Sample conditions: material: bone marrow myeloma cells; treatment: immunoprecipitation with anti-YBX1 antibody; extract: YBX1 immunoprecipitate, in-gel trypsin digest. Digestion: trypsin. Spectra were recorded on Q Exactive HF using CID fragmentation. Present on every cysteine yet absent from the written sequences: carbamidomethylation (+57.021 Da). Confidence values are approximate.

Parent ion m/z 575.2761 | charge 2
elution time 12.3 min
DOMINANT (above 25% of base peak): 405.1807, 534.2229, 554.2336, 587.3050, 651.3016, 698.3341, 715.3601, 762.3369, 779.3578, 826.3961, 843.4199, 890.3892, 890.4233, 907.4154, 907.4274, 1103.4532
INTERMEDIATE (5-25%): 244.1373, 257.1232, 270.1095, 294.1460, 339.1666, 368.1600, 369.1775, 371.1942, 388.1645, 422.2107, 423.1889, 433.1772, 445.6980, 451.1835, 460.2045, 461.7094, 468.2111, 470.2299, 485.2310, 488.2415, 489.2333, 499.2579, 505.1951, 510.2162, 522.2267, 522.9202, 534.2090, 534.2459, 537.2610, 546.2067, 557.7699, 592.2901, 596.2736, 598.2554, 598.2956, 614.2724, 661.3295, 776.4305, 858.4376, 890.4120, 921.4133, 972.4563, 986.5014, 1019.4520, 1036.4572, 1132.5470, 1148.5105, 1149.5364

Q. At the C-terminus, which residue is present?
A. Lysine, written K.

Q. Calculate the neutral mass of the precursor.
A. The neutral mass is 1148.538 Da, from (m/z − 1.00728) × 2.

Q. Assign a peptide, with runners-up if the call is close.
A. LEQQVEEM(+15.99)K [99%]

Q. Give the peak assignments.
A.
294.1460  y2
371.1942  b3
405.1807  y3-H2O
423.1889  y3
445.6980  y7-NH3++
485.2310  internal EQQV
505.1951  internal VEEM(+15.99)
510.2162  y8-NH3++
534.2229  y4-H2O
587.3050  y5-CH4SO
651.3016  y5
715.3601  y6-CH4SO
762.3369  y6-NH3
779.3578  y6
843.4199  y7-CH4SO
890.3892  y7-NH3
907.4154  y7
972.4563  y8-CH4SO
1036.4572  y8
1149.5364  parent

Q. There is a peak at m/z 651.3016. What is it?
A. The peak at m/z 651.3016 comes from y5, that is, the last 5 residues (VEEMK), charge 1+.

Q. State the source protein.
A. Myosin-9 (Myh9, Q8VDD5), residues 1530 to 1538.

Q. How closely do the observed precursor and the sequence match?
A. The error is -0.6 ppm, given a calculated m/z of 575.2764.

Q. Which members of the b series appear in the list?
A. b3.